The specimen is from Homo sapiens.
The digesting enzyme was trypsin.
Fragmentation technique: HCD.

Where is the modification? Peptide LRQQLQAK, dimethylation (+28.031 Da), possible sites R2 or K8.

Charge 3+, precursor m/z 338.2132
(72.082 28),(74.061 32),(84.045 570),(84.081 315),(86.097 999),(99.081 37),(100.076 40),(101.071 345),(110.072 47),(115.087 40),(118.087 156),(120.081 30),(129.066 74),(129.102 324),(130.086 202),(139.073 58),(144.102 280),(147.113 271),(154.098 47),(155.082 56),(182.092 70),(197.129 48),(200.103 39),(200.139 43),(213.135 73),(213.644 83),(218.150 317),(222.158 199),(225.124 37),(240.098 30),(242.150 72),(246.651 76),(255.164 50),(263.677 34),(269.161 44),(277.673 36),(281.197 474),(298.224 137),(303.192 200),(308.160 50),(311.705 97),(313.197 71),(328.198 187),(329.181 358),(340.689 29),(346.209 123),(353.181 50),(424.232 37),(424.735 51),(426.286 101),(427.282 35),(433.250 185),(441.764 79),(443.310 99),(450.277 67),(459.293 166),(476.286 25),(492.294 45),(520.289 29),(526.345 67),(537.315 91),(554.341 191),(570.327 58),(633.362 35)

R2 bears the modification, and the peptide is LR[Dimethyl]QQLQAK. There is a fit between y1 at 147.113, y2 at 218.150 and b4 at 554.341 and R2, and none between y1 at 147.113, y2 at 218.150 and b4 at 554.341 and K8.

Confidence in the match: fairly confident
Annotation:
| m/z | ion |
|---|---|
| 74.06 | y1 2+ |
| 84.05 | imm Q-NH3 |
| 84.08 | imm K-NH3 |
| 86.10 | imm L/I |
| 101.07 | imm Q |
| 129.10 | y1-H2O |
| 130.09 | y1-NH3 |
| 147.11 | y1 |
| 200.10 | internal QA |
| 200.14 | y2-H2O |
| 213.64 | b3 2+ |
| 218.15 | y2 |
| 242.15 | internal QL |
| 269.16 | b4-NH3 2+ |
| 277.67 | b4 2+ |
| 281.20 | b2-NH3 |
| 298.22 | b2 |
| 313.20 | internal R[Dimethyl]Q |
| 328.20 | y3-H2O |
| 329.18 | y3-NH3 |
| 346.21 | y3 |
| 426.29 | b3 |
| 441.76 | y7-NH3 2+ |
| 450.28 | y7 2+ |
| 459.29 | y4 |
| 526.35 | a4 |
| 537.32 | b4-NH3 |
| 554.34 | b4 |
| 570.33 | y5-NH3 |